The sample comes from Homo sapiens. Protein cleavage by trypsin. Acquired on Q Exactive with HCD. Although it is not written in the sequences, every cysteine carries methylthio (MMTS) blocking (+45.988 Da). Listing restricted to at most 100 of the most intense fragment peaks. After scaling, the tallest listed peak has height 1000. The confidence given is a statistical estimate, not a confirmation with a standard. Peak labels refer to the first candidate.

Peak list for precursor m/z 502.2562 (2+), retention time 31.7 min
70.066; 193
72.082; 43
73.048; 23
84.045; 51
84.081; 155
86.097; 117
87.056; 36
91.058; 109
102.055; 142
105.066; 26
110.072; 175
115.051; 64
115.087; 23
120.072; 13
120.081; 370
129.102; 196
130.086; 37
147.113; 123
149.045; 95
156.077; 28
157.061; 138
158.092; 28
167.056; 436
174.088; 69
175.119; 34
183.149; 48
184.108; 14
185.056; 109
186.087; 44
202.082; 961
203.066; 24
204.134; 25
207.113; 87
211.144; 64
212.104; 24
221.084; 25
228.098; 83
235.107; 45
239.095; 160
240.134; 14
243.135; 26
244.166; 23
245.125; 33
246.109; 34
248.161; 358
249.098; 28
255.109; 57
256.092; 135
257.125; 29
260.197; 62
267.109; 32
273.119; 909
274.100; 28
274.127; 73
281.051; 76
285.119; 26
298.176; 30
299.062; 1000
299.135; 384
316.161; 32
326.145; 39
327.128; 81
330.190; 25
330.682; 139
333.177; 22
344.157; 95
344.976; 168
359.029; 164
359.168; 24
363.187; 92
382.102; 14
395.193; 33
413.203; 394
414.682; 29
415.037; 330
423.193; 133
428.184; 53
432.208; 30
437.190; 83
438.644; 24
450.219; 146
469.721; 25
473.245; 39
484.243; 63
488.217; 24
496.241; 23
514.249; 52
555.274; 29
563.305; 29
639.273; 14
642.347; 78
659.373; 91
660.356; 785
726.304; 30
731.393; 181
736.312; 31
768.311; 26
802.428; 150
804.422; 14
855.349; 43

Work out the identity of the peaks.
mz,ion
147.113,y1 +K
248.161,y2 +T
363.187,y3 +N[+0.9840]
450.219,y4 +S
563.305,y5 +L
660.356,y6 +P
330.682,y6++
731.393,y7 +A
802.428,y8 +A
202.082,b2 +SN
273.119,b3 +A
344.157,b4 +A
129.102,y1-H2O
130.086,y1-NH3
432.208,y4-H2O
642.347,y6-H2O
185.056,b2-NH3
255.109,b3-H2O
256.092,b3-NH3
326.145,b4-H2O
327.128,b4-NH3
174.088,a2
245.125,a3
316.161,a4
158.092,internal-NA-CO
183.149,internal-PL-CO
186.087,internal-NA
203.066,internal-SN[+0.9840]
211.144,internal-PL
240.134,internal-AAP
257.125,internal-NAA
298.176,internal-PLS
413.203,internal-PLSN[+0.9840]
514.249,internal-PLSN[+0.9840]T
70.066,imm P
84.081,imm K-NH3
86.097,imm L/I
87.056,imm N

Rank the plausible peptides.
{"SNAAPLSN[+0.9840]TK": "99%"}

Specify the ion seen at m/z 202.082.
It is b2 at m/z 202.082: the first 2 residues (SN), charge 1+.

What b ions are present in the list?
b2, b3 and b4.